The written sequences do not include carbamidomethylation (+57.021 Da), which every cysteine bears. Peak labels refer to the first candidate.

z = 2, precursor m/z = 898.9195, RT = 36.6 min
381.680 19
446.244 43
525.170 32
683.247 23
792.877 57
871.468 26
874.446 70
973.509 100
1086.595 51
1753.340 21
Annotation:
| m/z | ion |
|---|---|
| 446.244 | y4 |
| 525.170 | b4 |
| 874.446 | y8 |
| 973.509 | y9 |
| 1086.595 | y10 |
Suggested sequence: YDMDWIVSNLNPAMK (fairly high)
PTMs: none
Molecular formula: C80H121N19O24S2
Theoretical neutral mass: 1795.8273 Da
Precursor error: -1.6 ppm
Share of listed intensity explained: 67%
Protein's organism: Myxococcus xanthus
Residues whose order the peaks leave open: Y1-D4, S8-N11, P12-K15

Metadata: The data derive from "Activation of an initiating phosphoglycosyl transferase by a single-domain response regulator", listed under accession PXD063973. The sample originates from Myxococcus xanthus DK 1622. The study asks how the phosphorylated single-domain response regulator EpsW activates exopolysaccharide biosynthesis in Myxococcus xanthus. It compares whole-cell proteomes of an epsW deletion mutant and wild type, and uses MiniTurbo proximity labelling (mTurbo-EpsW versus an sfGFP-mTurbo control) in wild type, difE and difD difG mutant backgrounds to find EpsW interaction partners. Recorded for this sample: strain: DK1622 background; material: cells. The sample was digested using trypsin. Measured on Orbitrap Exploris 480 (HCD).